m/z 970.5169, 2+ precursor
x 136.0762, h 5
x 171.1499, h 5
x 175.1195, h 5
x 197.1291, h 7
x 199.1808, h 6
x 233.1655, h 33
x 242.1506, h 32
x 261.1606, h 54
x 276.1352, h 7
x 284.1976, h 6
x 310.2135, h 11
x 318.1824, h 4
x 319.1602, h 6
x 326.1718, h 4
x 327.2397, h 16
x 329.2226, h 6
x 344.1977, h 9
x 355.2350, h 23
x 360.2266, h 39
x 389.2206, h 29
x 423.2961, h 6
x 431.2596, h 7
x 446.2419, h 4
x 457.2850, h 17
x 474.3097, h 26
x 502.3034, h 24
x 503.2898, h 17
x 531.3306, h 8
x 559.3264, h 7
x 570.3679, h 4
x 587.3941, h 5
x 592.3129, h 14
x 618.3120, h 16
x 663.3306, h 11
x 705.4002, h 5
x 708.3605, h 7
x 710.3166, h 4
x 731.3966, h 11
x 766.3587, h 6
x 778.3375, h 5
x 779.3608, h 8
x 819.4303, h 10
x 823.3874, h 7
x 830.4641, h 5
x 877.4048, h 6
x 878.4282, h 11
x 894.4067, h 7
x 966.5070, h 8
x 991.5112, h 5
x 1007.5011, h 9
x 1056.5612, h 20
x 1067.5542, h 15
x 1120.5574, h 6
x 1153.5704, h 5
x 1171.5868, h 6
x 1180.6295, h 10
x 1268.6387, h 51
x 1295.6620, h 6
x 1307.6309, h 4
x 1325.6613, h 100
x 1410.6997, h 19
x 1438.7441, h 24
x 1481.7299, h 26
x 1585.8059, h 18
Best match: FIVVAN(deam)DITFNIGSFGPK
Est. probability: 90%
PTMs: deamidation on N6; Calculated monoisotopic mass: 1939.0091 Da; Mass error: +5.2 ppm; Matched intensity: 27%; Bond coverage: 11 of 17; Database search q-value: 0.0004; Taxon: Sordaria macrospora
Fragment assignments: a2 at 233.1655, b2 at 261.1606, b3 at 360.2266, y6 at 592.3129, y7 at 705.4002, y8 at 819.4303, y9 at 966.5070, y10 at 1067.5542, y11 at 1180.6295, y12 at 1295.6620, y13 at 1410.6997, y14 at 1481.7299

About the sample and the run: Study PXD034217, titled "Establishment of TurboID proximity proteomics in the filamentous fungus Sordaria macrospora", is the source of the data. Sample: Sordaria macrospora. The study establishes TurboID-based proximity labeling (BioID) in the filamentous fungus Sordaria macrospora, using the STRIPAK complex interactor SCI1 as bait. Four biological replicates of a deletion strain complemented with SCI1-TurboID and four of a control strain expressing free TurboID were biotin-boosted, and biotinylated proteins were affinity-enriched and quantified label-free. The digest was prepared with trypsin. The experiment used Q Exactive HF as its mass spectrometer. Processing: isotope clusters collapsed and converted to charge 1; other peaks left as measured.